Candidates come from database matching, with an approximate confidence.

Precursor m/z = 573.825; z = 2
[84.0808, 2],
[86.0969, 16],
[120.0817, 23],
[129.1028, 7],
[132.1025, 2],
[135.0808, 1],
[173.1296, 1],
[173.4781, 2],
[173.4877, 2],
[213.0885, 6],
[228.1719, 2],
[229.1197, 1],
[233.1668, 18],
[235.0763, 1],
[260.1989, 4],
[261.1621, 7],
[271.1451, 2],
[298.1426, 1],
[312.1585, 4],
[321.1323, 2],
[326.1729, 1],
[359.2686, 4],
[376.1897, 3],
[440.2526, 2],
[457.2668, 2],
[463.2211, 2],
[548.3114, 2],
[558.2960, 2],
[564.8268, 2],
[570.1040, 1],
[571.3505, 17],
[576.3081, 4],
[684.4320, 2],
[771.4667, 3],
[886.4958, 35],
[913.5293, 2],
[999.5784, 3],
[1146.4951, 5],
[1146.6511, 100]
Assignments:
- 132.1025: y1 +I
- 260.1989: y2 +K
- 359.2686: y3 +V
- 571.3505: y5 +PD
- 684.4320: y6 +L
- 771.4667: y7 +S
- 886.4958: y8 +D
- 999.5784: y9 +L
- 261.1621: b2 +FL
- 376.1897: b3 +D
- 463.2211: b4 +S
- 576.3081: b5 +L
- 457.2668: y4-NH3
- 558.2960: b5-H2O
- 233.1668: a2
- 548.3114: a5
- 564.8268: precursor-H2O++
- 1146.6511: precursor
- 213.0885: PD internal
- 228.1719: VK internal
- 229.1197: LD internal
- 312.1585: PDV internal
- 326.1729: LPD internal
- 440.2526: PDVK internal
- 84.0808: immonium K-NH3
- 86.0969: immonium L/I
- 120.0817: immonium F
Top candidate: FLDSLPDVKI 99%
Modified residues: none
Formula: C54H87N11O16
Share of listed intensity explained: 90%
Cleavages seen: 8 of 9
Stretches of unproven order: P6-D7

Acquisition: In terms of species, the sample is from Homo sapiens. Digestion enzyme: none used. What were the spectra measured on? Orbitrap Fusion.